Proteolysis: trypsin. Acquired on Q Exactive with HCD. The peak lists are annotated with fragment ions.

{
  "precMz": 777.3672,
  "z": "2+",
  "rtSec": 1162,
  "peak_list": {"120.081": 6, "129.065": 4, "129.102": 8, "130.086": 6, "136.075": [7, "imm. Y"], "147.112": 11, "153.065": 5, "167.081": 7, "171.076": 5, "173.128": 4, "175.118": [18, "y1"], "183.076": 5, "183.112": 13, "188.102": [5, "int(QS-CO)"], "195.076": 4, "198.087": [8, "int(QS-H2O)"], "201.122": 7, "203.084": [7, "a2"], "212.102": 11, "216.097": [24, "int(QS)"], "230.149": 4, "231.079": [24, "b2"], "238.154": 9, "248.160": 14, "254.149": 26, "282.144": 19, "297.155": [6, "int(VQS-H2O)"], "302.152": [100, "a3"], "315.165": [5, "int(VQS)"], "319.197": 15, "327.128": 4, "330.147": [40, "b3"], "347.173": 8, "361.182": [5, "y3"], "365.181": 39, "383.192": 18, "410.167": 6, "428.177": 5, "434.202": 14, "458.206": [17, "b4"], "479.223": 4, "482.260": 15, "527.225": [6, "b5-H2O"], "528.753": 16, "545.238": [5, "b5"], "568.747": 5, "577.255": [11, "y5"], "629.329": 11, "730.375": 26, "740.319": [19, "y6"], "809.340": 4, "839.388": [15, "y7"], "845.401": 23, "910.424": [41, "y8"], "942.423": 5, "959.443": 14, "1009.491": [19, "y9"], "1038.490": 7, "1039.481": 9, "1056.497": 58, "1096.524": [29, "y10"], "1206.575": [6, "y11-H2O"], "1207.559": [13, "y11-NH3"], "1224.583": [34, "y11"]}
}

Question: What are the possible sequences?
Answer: (+42.01)-MGVQSVAVYSEADR
Assignment confidence: 99%

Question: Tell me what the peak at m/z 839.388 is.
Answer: The annotation at m/z 839.388 is y7, which stands for the last 7 residues (VYSEADR), charge 1+.

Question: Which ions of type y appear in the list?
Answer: y1, y3, y5, y6, y7, y8, y9, y10 and y11.

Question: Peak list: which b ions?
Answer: b2, b3, b4 and b5.

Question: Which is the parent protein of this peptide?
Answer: Methylcrotonoyl-CoA carboxylase subunit alpha, mitochondrial (Mccc1, Q99MR8), residues 67 to 80.